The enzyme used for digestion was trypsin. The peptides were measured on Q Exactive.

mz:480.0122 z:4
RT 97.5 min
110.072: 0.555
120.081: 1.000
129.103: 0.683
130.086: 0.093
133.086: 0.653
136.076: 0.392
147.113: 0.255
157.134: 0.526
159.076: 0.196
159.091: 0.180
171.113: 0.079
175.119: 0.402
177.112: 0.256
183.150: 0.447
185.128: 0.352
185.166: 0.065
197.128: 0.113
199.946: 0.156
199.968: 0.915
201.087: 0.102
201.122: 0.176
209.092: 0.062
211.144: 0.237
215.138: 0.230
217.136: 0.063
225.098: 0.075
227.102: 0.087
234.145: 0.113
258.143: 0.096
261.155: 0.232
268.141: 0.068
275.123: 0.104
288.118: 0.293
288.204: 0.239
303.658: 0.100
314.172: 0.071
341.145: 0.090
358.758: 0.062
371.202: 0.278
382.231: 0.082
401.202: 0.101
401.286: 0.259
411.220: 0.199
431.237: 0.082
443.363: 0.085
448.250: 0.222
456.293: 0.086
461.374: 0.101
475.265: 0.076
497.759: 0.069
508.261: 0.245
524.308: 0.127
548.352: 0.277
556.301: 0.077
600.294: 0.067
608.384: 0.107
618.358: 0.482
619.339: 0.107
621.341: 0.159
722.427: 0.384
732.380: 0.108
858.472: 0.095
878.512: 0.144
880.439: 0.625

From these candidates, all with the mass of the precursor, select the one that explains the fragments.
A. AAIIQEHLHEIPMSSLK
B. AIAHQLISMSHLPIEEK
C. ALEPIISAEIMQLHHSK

Choose C, ALEPIISAEIMQLHHSK.

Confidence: confident, 99%
Assigned peaks:
m/z 110.072: imm(H)
m/z 129.103: y1-H2O
m/z 130.086: y1-NH3
m/z 147.113: y1
m/z 157.134: a2
m/z 185.128: b2
m/z 234.145: y2
m/z 288.118: int SAE
m/z 314.172: b3
m/z 371.202: y3
m/z 401.202: int ISAE
m/z 411.220: b4
m/z 508.261: y4
m/z 524.308: b5
m/z 621.341: y5
m/z 732.380: y6-NH3
m/z 880.439: y7